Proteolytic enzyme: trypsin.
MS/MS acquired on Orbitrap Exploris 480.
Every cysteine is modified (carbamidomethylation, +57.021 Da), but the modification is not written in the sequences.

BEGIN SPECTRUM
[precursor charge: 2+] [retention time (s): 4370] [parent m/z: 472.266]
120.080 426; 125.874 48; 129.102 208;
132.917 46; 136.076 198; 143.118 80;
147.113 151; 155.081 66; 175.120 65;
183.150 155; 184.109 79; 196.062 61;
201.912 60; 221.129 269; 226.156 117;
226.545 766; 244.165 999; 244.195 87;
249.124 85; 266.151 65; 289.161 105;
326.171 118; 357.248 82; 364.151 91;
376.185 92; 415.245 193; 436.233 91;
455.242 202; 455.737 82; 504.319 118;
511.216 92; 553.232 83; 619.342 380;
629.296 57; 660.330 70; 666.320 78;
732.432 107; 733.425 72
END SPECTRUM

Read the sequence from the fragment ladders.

The precursor at m/z 472.266 with charge 2+ has a neutral mass of 942.517 Da.

y ladder as read from the C-terminus, with water plus a proton (19.018) as the base:
y1 147.113: +128.095 = K
y2 244.165: +97.052 = P
y3 357.248: +113.083 = L/I
y4 504.319: +147.071 = F
y5 619.342: +115.023 = D
y6 732.432: +113.090 = L/I
Gap from the last y ion to MH+: 211.09 = perhaps N + P (order unknown)

From these steps alone: [211.09]LDFLPK. L stands for leucine or isoleucine, which have the same mass.

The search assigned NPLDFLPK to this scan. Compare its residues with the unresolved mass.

NP accounts for the 211.09 gap (calc. 211.096).
Calculated mass 942.517 Da; observed 942.517 Da.

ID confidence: 99%
Peak assignments:
244.165,y2
120.080,imm(F)
619.342,y5
129.102,y1-H2O
415.245,y7^2
147.113,y1
504.319,y4
326.171,int(PLD)
226.156,y2-H2O
732.432,y6
376.185,int(LDF)
357.248,y3
184.109,a2